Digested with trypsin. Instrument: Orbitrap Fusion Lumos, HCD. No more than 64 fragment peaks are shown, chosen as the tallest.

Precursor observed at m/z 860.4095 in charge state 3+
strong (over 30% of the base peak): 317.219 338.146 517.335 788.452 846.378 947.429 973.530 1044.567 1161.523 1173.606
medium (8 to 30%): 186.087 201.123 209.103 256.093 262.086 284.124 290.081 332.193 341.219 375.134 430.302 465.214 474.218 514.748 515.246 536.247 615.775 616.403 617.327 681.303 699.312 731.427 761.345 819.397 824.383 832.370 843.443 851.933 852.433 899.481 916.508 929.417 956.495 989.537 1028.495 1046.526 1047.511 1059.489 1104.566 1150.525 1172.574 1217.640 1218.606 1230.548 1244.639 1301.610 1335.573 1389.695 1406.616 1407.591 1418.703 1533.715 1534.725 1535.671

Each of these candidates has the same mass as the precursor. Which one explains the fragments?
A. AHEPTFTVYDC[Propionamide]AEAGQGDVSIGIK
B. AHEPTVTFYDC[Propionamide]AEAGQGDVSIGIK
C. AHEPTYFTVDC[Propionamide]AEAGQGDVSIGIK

C, peptide AHEPTYFTVDC[Propionamide]AEAGQGDVSIGIK. The b and y ions that match come to 21 for A, 21 for B and 25 for C.

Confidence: good
Interpreted peaks:
  973.53 y10
  1044.57 y11
  788.45 y8
  846.38 b7
  517.34 y5
  338.15 b3
  1173.61 y12
  317.22 y3
  1161.52 b10
  947.43 b8
  929.42 b8-H2O
  699.31 b6
  209.10 b2
  616.40 y6
  916.51 y9
  1244.64 y13
  465.21 b8-H2O++
  832.37 b15++
  1028.50 b9-H2O
  1418.70 y14
  899.48 y9-NH3
  515.25 b9-H2O++ M+1
  430.30 y4
  536.25 b5
  1535.67 b13
  290.08 int. DC[Propionamide]
  514.75 b9-H2O++
  262.09 int. DC[Propionamide]-CO
  474.22 b8++
  1534.73 y15 M+1
  201.12 int. TV
  375.13 int. C[Propionamide]AE
  1335.57 b11
  186.09 int. GQ
  731.43 y7
  1533.72 y15
  1406.62 b12
  681.30 b6-H2O
  956.50 y10-NH3